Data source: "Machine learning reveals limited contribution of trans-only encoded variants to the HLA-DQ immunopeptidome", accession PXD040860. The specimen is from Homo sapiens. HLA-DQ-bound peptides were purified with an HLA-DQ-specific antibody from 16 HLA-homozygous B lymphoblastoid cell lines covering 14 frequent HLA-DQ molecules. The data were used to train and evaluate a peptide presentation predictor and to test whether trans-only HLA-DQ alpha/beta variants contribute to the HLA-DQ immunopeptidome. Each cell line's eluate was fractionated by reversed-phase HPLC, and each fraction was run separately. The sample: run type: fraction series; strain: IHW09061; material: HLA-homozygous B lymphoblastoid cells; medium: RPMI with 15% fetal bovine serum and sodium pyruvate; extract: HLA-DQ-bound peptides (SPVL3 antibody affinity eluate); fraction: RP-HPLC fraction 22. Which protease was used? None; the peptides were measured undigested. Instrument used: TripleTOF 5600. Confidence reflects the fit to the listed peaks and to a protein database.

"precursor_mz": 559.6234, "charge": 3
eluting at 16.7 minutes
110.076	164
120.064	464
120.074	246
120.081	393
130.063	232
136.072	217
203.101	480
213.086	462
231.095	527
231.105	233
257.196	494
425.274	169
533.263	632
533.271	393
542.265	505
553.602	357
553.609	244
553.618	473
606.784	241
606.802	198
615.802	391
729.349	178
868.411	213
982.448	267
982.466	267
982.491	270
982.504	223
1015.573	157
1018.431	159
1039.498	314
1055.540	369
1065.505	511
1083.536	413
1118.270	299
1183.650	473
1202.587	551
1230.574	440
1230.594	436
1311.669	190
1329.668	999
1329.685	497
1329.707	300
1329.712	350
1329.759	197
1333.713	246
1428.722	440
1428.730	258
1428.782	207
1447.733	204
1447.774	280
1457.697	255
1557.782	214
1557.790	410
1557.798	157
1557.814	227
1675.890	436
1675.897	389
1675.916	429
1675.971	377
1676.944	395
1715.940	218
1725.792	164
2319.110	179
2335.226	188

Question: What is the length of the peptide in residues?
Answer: 14 residues.

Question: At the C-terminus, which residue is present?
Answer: Threonine, symbol T.

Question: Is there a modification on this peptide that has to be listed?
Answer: No, there is none to report.

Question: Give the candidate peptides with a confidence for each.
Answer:
- NAIRHFENTFVVET 99%

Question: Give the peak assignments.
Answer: 1329.668 -> b11, 533.263 -> b9-H2O^2+, 1202.587 -> a10, 231.095 -> y2-H2O, 1065.505 -> b9-H2O, 542.265 -> b9^2+, 553.618 -> p-H2O^3+, 120.064 -> y1, 1230.594 -> b10, 1083.536 -> b9, 120.081 -> imm F, 615.802 -> b10^2+, 1055.540 -> a9, 982.491 -> b8, 1428.730 -> b12, 1557.782 -> b13, 868.411 -> b7, 606.802 -> b10-H2O^2+, 1311.669 -> b11-H2O

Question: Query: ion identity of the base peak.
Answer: Ion b11 is the peak at m/z 1329.668: the first 11 residues (NAIRHFENTFV), charge 1+.

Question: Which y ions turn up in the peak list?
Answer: y1.

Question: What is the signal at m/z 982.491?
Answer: m/z 982.491 is assigned as b8, that is, the first 8 residues (NAIRHFEN), charge 1+.

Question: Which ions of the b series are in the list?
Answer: b7, b8, b9, b10, b11, b12 and b13.